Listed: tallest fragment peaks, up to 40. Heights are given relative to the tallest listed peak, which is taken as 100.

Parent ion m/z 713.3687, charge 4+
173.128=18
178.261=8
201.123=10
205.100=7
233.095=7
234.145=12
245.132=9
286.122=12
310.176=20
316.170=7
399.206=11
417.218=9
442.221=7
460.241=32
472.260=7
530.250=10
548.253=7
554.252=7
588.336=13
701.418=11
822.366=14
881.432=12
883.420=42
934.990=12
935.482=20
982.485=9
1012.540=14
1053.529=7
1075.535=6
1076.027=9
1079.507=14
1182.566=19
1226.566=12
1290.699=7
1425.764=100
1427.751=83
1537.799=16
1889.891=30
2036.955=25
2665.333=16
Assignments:
y2+	234.145
y4+	460.241
y5+	588.336
y6+	701.418
y11+	1290.699
y12+	1427.751
y16++	934.990
y23+	2665.333
b7+	883.420
b8+	982.485
b9+	1053.529
b10+	1182.566
b16+	1889.891
b17+	2036.955
b18++	1075.535
y13-H2O+	1537.799
b18++ 13C	1076.027
Peptide call: (+57.02)-KPLQEDDVAEIQHAEEFLIKPESK
Confidence: tentative, 50%
Other candidates: KPLQE(+57.02)DDVAEIQHAEEFLIKPESK (speculative, 15%); KPLQEDD(+57.02)VAEIQHAEEFLIKPESK (speculative, 5%); KPLQED(+57.02)DVAEIQHAEEFLIKPESK (speculative, 5%)
These differ only in where the modification sits.
Neutral mass: 2849.446 Da

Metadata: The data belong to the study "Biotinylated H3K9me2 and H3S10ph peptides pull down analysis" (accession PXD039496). The origin of the sample is Mus musculus. Conditions of this sample: strain: EGFP-SSC cell line; material: spermatogonial stem cell lysate; treatment: H3S10ph peptide bait; time: 48 h differentiation co-culture; extract: biotin-streptavidin peptide pull-down, on-bead digest. The digesting enzyme was trypsin. MS/MS acquired on Orbitrap Fusion Lumos. Where isotope peaks gave a fragment's charge, it was converted to its singly charged m/z.